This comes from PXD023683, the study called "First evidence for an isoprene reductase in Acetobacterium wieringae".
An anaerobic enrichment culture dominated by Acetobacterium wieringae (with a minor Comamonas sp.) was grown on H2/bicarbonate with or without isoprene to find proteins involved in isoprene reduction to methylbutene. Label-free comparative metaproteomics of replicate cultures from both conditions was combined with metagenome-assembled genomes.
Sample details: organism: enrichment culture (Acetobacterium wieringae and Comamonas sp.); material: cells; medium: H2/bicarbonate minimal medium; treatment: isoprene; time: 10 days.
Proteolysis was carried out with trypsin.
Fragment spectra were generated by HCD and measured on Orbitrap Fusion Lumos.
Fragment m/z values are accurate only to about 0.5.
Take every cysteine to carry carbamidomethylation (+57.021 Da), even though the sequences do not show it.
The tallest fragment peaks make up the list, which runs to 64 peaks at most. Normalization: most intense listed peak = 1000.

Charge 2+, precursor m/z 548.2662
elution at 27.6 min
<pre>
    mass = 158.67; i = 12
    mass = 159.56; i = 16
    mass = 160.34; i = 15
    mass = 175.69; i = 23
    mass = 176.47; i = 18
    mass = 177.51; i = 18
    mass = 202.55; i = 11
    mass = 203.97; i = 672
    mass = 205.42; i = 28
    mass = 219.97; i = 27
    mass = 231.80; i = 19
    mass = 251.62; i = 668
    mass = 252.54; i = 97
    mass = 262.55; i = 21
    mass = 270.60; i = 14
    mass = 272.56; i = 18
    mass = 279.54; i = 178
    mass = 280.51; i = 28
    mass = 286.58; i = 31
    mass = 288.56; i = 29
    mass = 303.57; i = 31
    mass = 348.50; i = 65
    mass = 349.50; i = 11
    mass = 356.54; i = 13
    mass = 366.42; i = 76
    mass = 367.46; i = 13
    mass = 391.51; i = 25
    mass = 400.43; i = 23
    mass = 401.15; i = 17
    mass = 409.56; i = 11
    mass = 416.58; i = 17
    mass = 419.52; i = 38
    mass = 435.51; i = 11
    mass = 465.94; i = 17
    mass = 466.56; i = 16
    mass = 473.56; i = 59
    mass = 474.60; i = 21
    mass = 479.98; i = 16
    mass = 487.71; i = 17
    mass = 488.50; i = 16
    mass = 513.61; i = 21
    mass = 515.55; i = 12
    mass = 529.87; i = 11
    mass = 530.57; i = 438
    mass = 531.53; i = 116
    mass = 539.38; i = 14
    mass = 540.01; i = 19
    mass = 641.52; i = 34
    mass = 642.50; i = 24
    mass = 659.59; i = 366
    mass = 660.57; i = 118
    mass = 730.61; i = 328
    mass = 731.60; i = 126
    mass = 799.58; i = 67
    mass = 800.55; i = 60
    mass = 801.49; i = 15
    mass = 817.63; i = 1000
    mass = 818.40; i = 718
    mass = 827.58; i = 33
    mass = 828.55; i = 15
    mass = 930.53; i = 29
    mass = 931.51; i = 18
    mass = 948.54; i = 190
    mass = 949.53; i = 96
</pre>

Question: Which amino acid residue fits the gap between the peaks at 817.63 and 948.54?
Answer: Gap of 130.91 observed, consistent with residue mass 131.04 for methionine (M).

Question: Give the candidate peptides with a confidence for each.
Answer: FMSAEGGLQR
Certainty: 99%

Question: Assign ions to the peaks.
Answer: 817.63 = y_8+; 530.57 = y_5+; 659.59 = y_6+; 730.61 = y_7+; 948.54 = y_9+; 279.54 = b_2+; 731.60 = y_7+ isotope; 660.57 = y_6+ isotope; 531.53 = y_5+ isotope; 949.53 = y_9+ isotope; 366.42 = b_3+; 799.58 = y_8-H2O+; 348.50 = b_3-H2O+; 473.56 = y_4+; 419.52 = b_4-H2O+; 641.52 = y_6-H2O+; 400.43 = y_8-H2O++; 513.61 = y_5-NH3+; 474.60 = y_4+ isotope; 367.46 = b_3+ isotope

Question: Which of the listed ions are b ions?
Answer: b2 and b3.

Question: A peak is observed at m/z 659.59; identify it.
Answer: Ion y_6+ is the peak at m/z 659.59: the last 6 residues (EGGLQR), charge 1+.

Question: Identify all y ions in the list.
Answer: y4, y5, y6, y7, y8 and y9.

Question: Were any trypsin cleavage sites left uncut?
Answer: Missed cleavages: none.